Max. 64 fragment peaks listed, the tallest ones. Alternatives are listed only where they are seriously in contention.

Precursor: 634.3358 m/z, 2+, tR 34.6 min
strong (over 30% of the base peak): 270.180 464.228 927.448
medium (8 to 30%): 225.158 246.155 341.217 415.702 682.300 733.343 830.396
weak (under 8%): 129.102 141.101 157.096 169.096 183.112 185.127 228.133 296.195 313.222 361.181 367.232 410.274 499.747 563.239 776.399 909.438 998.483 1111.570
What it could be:
- GVLAPPGISDDAR - near certain, 99%
Mods: none
Molecular formula: C54H90N16O19
Calculated mass: 1266.6568 Da
Precursor mass error: +0.2 ppm
Cleavages seen: 8 of 12
Precursor neutral mass: 1266.657 Da
Peaks accounted for:
129.102  a2
141.101  internal AP-28
157.096  b2
169.096  internal AP
185.127  internal LA
246.155  y2
270.180  b3
313.222  a4
341.217  b4
361.181  y3
415.702  y8^2
464.228  y9^2
499.747  y10^2
563.239  y5
733.343  y7
830.396  y8
909.438  y9-18
927.448  y9
998.483  y10
1111.570  y11

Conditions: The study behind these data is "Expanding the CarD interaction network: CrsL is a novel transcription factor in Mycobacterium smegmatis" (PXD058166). The sample was taken from Mycolicibacterium smegmatis. Sample details: material: cells; genotype: ApeB-FLAG; treatment: anhydrotetracycline induction; dose: 10 ng/mL anhydrotetracycline; time: stationary phase (24 h); medium: Middlebrook 7H9 with 0.2% glycerol and 0.05% Tween 80; extract: anti-FLAG immunoprecipitation eluate. Digestion of the proteins employed trypsin. MS2 spectra: HCD, acquired on Orbitrap Fusion Lumos.